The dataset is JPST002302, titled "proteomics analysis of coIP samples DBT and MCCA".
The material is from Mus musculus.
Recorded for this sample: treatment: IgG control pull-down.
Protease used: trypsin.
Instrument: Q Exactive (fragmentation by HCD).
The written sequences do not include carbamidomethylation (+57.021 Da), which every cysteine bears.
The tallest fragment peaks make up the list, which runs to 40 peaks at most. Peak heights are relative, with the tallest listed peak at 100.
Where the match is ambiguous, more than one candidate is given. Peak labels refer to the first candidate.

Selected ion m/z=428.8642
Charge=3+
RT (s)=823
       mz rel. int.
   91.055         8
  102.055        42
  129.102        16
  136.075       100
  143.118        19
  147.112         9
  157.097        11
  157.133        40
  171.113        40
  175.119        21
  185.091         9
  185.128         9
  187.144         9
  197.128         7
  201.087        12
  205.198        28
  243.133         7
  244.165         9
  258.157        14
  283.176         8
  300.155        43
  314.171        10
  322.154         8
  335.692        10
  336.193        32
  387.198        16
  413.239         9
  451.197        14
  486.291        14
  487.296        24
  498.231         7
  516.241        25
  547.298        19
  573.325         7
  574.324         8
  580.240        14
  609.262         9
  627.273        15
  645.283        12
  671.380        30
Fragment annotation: 175.119 y1; 322.154 y2; 451.197 y3; 580.240 y4; 171.113 b2; 300.155 b3; 413.239 b4; 258.157 y2-CH4SO; 387.198 y3-CH4SO; 516.241 y4-CH4SO; 645.283 y5-CH4SO; 143.118 a2; 314.171 internal-AEL; 102.055 imm. E; 136.075 imm. Y
Candidate: VAELYEEEM[Oxidation]R
Chance of being right: 99%
Modifications: oxidation on M9
Theoretical neutral mass: 1283.5704 Da
Matched intensity: 52%
Cleavages seen: 7 of 9
From protein: Desmin (Des, P31001)
Location: 150-159
Neutral mass: 1283.571 Da